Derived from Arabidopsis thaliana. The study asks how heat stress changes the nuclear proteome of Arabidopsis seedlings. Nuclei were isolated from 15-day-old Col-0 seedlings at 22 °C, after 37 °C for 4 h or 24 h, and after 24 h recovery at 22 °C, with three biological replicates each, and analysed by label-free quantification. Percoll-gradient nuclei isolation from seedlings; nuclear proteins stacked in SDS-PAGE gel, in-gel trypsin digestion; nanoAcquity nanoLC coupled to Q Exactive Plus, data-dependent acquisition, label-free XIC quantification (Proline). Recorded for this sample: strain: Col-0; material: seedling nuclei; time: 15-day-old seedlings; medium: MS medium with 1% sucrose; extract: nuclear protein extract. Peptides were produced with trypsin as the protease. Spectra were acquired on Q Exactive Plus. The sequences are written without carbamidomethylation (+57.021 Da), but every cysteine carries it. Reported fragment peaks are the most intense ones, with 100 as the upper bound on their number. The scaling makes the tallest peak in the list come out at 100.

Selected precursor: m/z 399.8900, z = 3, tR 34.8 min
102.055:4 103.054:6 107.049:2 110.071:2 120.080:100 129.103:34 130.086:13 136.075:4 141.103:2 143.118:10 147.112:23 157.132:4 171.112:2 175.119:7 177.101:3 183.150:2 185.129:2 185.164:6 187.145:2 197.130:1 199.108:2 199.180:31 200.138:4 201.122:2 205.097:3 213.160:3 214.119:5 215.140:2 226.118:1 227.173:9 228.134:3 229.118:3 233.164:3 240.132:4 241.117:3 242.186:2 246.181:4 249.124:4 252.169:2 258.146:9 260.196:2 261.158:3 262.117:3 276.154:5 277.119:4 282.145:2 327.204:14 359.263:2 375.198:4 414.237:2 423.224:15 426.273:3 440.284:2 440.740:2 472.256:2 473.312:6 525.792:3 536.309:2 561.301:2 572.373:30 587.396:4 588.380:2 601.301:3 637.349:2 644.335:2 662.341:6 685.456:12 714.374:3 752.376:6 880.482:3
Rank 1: FGLKDTIFEK, probability 99%
PTMs: none; Elemental formula: C57H88N12O16; Mass error: +3.4 ppm; Backbone bonds with an ion: 9 of 9; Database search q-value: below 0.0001; Precursor neutral mass: 1196.648 Da; Order not fixed by the main ion series: none
Ions assigned: y1 (147.112) | y2 (276.154) | y3 (423.224) | y4 (536.309) | y5 (637.349) | y6 (752.376) | y7 (880.482) | y7^2 (440.740) | y9^2 (525.792) | b2 (205.097) | b5 (561.301) | b6 (662.341) | y1-H2O (129.103) | y1-NH3 (130.086) | y2-H2O (258.146) | b6-H2O (644.335) | a2 (177.101) | GL-CO internal (143.118) | GL internal (171.112) | TI-CO internal (187.145) | TI internal (215.140) | IF-CO internal (233.164) | LK internal (242.186) | FE-CO internal (249.124) | IF internal (261.158) | FE internal (277.119) | immonium E (102.055) | immonium F (120.080)